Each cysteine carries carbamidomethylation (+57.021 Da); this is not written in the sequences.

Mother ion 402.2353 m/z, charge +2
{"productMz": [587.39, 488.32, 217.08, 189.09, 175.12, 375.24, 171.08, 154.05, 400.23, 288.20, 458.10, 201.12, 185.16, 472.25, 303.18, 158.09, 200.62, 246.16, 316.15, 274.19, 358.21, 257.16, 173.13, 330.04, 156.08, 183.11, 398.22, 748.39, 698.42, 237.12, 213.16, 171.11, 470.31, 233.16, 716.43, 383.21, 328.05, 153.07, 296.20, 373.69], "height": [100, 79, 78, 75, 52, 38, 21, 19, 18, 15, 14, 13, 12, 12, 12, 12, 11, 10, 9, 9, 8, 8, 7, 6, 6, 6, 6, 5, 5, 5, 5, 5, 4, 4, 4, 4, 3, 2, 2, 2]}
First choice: SEVLTVR (99%)
Elemental formula: C34H62N10O12
Precursor error: +1.5 ppm
Matched intensity: 74%
Backbone bonds with an ion: 6 of 6
Order not shown by the fragments: none
What each peak is: 158.09 (y1-NH3) | 173.13 (internal-TV-CO) | 175.12 (y1) | 183.11 (internal-TV-H2O) | 185.16 (internal-VL-CO) | 189.09 (a2) | 201.12 (internal-TV) | 213.16 (internal-VL) | 217.08 (b2) | 257.16 (y2-NH3) | 274.19 (y2) | 316.15 (b3) | 358.21 (y3-NH3) | 375.24 (y3) | 470.31 (y4-H2O) | 488.32 (y4) | 587.39 (y5) | 698.42 (y6-H2O) | 716.43 (y6)

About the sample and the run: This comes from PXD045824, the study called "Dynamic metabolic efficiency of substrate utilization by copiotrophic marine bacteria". The study's record names Alteromonas macleodii and Ruegeria pomeroyi DSS-3. Sample details: strain: DSS-3; material: cells; medium: acetate. The protease used was trypsin. Acquired on Orbitrap Fusion.